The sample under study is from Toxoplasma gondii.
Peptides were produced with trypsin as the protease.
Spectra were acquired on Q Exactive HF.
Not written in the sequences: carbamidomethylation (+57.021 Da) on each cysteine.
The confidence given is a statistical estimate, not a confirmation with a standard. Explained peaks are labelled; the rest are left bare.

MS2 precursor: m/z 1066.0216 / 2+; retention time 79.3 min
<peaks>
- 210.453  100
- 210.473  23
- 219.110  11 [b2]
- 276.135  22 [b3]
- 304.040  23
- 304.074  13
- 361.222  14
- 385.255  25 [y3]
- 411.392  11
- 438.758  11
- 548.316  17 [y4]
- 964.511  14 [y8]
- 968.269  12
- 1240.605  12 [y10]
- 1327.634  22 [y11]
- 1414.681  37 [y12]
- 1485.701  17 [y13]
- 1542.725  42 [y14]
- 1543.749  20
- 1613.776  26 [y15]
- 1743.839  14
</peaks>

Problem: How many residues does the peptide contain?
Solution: Residues: 20.

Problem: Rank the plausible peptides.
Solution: FAGLEAGASSFEETSVYPLR
Match probability: 0.99

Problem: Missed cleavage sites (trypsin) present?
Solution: None.

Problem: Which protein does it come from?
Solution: Brf1p family coiled coil protein (TGME49_232440, A0A125YMJ4), residues 168 to 187.

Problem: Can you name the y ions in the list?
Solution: y3, y4, y8, y10, y11, y12, y13, y14 and y15.

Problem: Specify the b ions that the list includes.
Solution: b2 and b3.